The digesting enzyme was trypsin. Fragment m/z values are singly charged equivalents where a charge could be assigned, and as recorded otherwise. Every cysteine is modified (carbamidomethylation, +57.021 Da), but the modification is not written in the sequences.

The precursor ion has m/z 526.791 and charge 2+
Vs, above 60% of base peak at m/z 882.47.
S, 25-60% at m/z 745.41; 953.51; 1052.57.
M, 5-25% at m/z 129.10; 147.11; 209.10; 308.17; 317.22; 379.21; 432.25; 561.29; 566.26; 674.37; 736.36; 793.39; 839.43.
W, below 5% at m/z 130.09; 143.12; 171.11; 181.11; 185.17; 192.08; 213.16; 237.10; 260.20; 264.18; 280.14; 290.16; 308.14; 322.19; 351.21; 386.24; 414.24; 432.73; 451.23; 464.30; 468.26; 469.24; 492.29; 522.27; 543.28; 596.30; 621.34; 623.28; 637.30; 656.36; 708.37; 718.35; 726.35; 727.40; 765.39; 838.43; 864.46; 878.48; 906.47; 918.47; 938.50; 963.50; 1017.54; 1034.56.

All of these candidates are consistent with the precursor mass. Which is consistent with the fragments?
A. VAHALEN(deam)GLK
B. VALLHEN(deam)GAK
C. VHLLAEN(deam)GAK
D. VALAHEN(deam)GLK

Result: A, VAHALEN(deam)GLK.

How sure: near certain, 99%
Fragment annotation: 882.47 is y8+, 745.41 is y7+, 1052.57 is precursor+, 953.51 is y9+, 674.37 is y6+, 308.17 is b3+, 317.22 is y3+, 432.25 is y4+, 209.10 is AH internal, 147.11 is y1+, 379.21 is b4+, 736.36 is b7+, 561.29 is y5+, 793.39 is b8+, 129.10 is y1-H2O+, 143.12 is a2+, 130.09 is y1-NH3+, 492.29 is b5+, 432.73 is y8-H2O++, 621.34 is b6+, 727.40 is y7-H2O+, 181.11 is AH-CO internal, 290.16 is b3-H2O+, 906.47 is b9+, 171.11 is b2+, 543.28 is y5-H2O+, 280.14 is AHA internal, 451.23 is HALE internal, 260.20 is y2+, 864.46 is y8-H2O+, 351.21 is a4+, 656.36 is y6-H2O+, 322.19 is HAL internal, 878.48 is a9+, 718.35 is b7-H2O+, 708.37 is a7+, 464.30 is a5+, 414.24 is y4-H2O+, 765.39 is a8+